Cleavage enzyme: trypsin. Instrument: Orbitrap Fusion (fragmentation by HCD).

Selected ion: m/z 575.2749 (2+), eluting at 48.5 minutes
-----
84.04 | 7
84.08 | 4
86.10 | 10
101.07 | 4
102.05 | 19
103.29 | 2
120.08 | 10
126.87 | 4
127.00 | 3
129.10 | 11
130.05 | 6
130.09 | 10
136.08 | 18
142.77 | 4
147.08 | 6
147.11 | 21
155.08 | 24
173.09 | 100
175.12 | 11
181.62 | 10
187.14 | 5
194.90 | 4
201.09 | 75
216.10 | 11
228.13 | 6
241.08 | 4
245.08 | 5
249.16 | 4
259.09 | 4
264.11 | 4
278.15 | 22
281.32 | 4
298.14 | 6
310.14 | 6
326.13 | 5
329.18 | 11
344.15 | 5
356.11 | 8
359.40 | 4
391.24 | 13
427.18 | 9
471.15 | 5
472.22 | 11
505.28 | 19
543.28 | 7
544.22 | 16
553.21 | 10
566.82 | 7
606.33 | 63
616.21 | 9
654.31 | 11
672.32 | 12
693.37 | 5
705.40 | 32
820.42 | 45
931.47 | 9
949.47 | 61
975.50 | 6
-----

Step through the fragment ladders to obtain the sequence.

Precursor (2+) at m/z 575.2749: neutral mass 1148.535 Da.

The y-ion series, read from the C-terminus, with a start of 19.018 (water plus a proton):
y1 147.11: +128.09 = K
y2 278.15: +131.04 = M
y3 391.24: +113.09 = L/I
y4 505.28: +114.04 = N
y5 606.33: +101.05 = T
y6 705.40: +99.07 = V
y7 820.42: +115.02 = D
y8 949.47: +129.05 = E
Whole peptide (MH+) minus the last y ion: 200.07 = a gap that may be A + E, or C + P (this step gives no order)

b series read N-terminus first; origin at a proton (1.007):
b2 201.09: +200.08 = a gap that may be A + E (this step gives no order)
b(n) 544.22: +343.13 = an unresolved gap

So far the sequence reads [200.08 Da]EDVTNLMK, with masses in place of the unread parts. L is written for L/I.

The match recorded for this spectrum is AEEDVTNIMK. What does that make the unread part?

The gap of 200.08 is AE, calculated 200.080.
Whole peptide: calculated 1148.538 Da, measured 1148.535.

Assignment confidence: firm
Ion assignments:
| m/z | ion |
|---|---|
| 147.11 | y1 |
| 278.15 | y2 |
| 391.24 | y3 |
| 505.28 | y4 |
| 606.33 | y5 |
| 705.40 | y6 |
| 820.42 | y7 |
| 949.47 | y8 |
| 201.09 | b2 |
| 544.22 | b5 |
| 129.10 | y1-H2O |
| 130.09 | y1-NH3 |
| 173.09 | a2 |
| 216.10 | internal TN |
| 228.13 | internal NI |
| 245.08 | internal ED |
| 326.13 | internal EDV-H2O |
| 329.18 | internal TNI |
| 344.15 | internal EDV |
| 84.04 | immonium E-H2O |
| 84.08 | immonium K-NH3 |
| 86.10 | immonium L/I |
| 102.05 | immonium E |